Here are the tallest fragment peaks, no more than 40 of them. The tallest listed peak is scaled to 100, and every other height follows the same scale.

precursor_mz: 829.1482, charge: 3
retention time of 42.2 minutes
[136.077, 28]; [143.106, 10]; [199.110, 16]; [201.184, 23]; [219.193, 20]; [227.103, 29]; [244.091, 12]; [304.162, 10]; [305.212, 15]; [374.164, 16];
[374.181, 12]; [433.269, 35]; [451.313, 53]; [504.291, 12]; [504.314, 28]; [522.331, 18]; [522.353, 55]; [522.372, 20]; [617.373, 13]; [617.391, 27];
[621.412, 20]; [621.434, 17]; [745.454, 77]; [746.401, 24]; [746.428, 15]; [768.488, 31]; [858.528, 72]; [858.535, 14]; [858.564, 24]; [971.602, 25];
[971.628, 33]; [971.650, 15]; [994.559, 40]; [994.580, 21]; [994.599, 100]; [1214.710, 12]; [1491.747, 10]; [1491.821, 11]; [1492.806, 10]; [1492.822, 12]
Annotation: immonium Y = 136.08, internal PE-CO = 199.11, internal PE = 227.10, internal QD = 244.09, whole tag = 305.21, b1 = 433.27, y1 = 451.31, b2 = 504.31, y2 = 522.35, b3 = 617.39, y3 = 621.43, b4 = 745.45, y4 = 768.49, b5 = 858.54, b6 = 971.63, y6 = 994.58, b8 = 1214.71, b10 = 1491.82, b10 M+1 = 1492.82
Ranked matches: {"(itraq8)-QALQLLQDNYPEFVAK(itraq8)": 0.99}
PTMs: an iTRAQ 8-plex tag on the N-terminus and an iTRAQ 8-plex tag on K16; Elemental formula: C100[13C]14H181N27[15N]2O32; Monoisotopic mass: 2484.3838 Da; Explained intensity: 51%; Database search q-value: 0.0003; Order taken from the database: Q7-D8, N9-Y10, P11-E12

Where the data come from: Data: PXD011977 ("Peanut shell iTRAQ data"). In terms of species, the sample is from Arachis hypogaea. Sample details: run type: fraction series; material: shell; extract: high-pH reversed-phase peptide fraction; itraq channels: mixed treatment conditions. Enzyme: trypsin. What were the spectra measured on? TripleTOF 5600.